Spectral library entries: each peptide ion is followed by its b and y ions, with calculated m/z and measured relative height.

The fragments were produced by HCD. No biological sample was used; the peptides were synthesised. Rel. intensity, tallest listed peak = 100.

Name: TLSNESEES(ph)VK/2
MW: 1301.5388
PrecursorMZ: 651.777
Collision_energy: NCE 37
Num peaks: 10
147.113 40 y1
215.139 100 b2
246.181 16 y2
302.171 16 b3
413.180 13 y3
542.222 7 y4
545.257 7 b5
758.297 32 y6
1001.382 17 y8
1088.414 35 y9

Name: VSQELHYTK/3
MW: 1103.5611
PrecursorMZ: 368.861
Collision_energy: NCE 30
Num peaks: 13
147.113 46 y1
187.108 17 b2
248.160 47 y2
274.645 11 y4^2+
331.187 13 y5^2+
395.708 2 y6^2+
411.224 79 y3
459.738 6 y7^2+
503.254 32 y8^2+
548.283 68 y4
661.367 50 y5
790.409 100 y6
918.468 2 y7

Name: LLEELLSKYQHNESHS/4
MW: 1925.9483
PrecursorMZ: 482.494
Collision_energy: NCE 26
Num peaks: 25
106.050 9 y1
227.175 24 b2
243.109 3 y2
330.141 5 y3
355.646 3 y6^2+
356.218 3 b3
406.183 2 y10^3+
443.878 5 y11^3+
459.183 3 y4
481.572 11 y12^3+
485.261 6 b4
501.207 5 y8^2+
524.586 11 y13^3+
565.255 9 y9^2+
567.601 97 y14^3+
573.226 9 y5
598.345 3 b5
605.295 100 y15^3+
608.771 48 y10^2+
665.313 36 y11^2+
710.285 5 y6
721.855 36 y12^2+
786.376 29 y13^2+
850.897 8 y14^2+
1001.407 2 y8

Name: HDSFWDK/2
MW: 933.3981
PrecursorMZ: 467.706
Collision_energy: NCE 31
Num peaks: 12
147.113 89 y1
253.093 100 b2
262.140 70 y2
337.140 4 b5^2+
340.125 25 b3
448.219 29 y3
487.194 49 b4
595.287 8 y4
673.273 21 b5
682.320 41 y5
788.300 51 b6
797.346 72 y6

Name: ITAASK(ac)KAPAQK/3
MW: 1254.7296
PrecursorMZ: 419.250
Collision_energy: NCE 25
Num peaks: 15
147.113 4 y1
215.139 10 b2
275.171 2 y2
346.208 3 y3
406.753 2 y7^2+
443.261 7 y4
450.269 7 y8^2+
485.788 13 y9^2+
514.298 7 y5
521.306 69 y10^2+
571.830 100 y11^2+
642.393 5 y6
812.499 1 y7
899.531 2 y8
970.568 1 y9

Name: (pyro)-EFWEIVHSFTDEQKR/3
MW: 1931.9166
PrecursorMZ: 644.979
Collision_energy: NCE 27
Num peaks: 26
175.119 5 y1
216.140 1 y3^2+
259.108 5 b2
280.661 5 y4^2+
303.214 1 y2
338.175 3 y5^2+
388.698 7 y6^2+
431.272 4 y3
445.187 38 b3
462.233 3 y7^2+
505.749 14 y8^2+
560.315 6 y4
574.278 46 y9^2+
623.812 83 y10^2+
629.798 2 b10^2+
675.342 12 y5
680.354 100 y11^2+
687.314 10 b5
744.876 95 y12^2+
776.390 15 y6
786.382 2 b6
837.915 25 y13^2+
923.458 8 y7
1010.490 15 y8
1157.542 1 b9
1373.616 1 b11

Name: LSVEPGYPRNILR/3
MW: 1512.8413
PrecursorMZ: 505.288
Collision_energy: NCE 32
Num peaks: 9
175.119 9 y1
201.123 12 b2
384.746 3 y6^2+
494.788 3 y8^2+
543.314 100 y9^2+
607.836 27 y10^2+
657.370 53 y11^2+
700.886 74 y12^2+
1226.653 1 b11

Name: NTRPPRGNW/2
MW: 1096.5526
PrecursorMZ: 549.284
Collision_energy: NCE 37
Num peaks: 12
205.097 8 y1
216.098 14 b2
361.706 11 b6^2+
363.688 17 y6^2+
372.199 31 b3
390.217 3 b7^2+
441.738 3 y7^2+
447.239 14 b8^2+
492.262 6 y8^2+
532.263 11 y4
629.315 11 y5
726.368 100 y6

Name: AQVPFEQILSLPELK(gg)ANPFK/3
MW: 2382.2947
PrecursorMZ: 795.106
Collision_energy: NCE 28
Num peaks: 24
200.103 100 b2
299.171 29 b3
391.234 6 y3
466.272 1 y7^2+
505.277 4 y4
576.314 5 y5
579.319 21 y9^2+
635.861 2 y10^2+
735.919 1 y12^2+
800.394 2 b7
818.452 4 y6
856.491 1 y14^2+
913.478 2 b8
921.012 3 y15^2+
931.536 3 y7
994.546 2 y16^2+
1043.073 67 y17^2+
1060.579 1 y8
1092.607 14 y18^2+
1157.631 41 y9
1270.715 5 y10
1357.747 11 y11
1470.832 8 y12
1583.916 2 y13

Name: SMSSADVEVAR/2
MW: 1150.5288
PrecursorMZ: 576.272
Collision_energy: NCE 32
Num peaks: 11
175.119 6 y1
219.080 25 b2
246.156 4 y2
306.112 6 b3
345.224 8 y3
474.267 14 y4
573.336 24 y5
688.362 31 y6
759.400 27 y7
846.432 33 y8
933.464 100 y9

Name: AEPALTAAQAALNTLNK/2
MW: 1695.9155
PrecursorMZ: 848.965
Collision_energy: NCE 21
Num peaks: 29
147.113 2 y1
201.087 3 b2
261.156 8 y2
298.140 1 b3
369.177 4 b4
374.240 2 y3
475.287 4 y4
482.261 11 b5
583.309 7 b6
589.330 8 y5
654.346 8 b7
702.414 8 y6
725.383 8 b8
748.925 100 y15^2+
773.452 13 y7
844.489 10 y8
853.441 6 b9
924.479 5 b10
972.547 11 y9
995.516 5 b11
1043.584 17 y10
1108.600 6 b12
1114.621 11 y11
1215.669 20 y12
1222.643 3 b13
1323.690 1 b14
1328.753 5 y13
1436.774 3 b15
1496.843 3 y15

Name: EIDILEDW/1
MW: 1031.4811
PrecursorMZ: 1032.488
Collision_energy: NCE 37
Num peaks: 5
205.097 22 y1
243.134 47 b2
320.124 21 y2
358.161 100 b3
471.245 14 b4

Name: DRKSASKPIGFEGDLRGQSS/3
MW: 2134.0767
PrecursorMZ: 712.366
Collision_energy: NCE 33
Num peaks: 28
106.050 3 y1
193.082 7 y2
272.135 7 b2
387.217 53 b7^2+
435.743 47 b8^2+
492.285 60 b9^2+
520.796 20 b10^2+
534.263 7 y5
558.299 10 b5
594.330 23 b11^2+
645.331 17 b6
647.347 57 y6
658.852 27 b12^2+
681.836 40 y13^2+
687.362 7 b13^2+
744.876 17 b14^2+
745.884 7 y14^2+
762.374 7 y7
773.426 100 b7
789.400 7 y15^2+
819.396 47 y8
868.434 3 y17^2+
932.482 3 y18^2+
948.438 33 y9
1095.506 20 y10
1152.528 83 y11
1265.612 13 y12
1362.665 7 y13

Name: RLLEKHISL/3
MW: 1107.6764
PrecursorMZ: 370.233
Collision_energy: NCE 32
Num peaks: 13
110.071 100 imm H
132.102 84 y1
219.134 48 y2
270.192 68 b2
383.277 39 b3
389.240 42 b6^2+
445.782 19 b7^2+
469.277 6 y4
489.298 10 b8^2+
512.319 74 b4
597.372 3 y5
640.414 84 b5
777.473 19 b6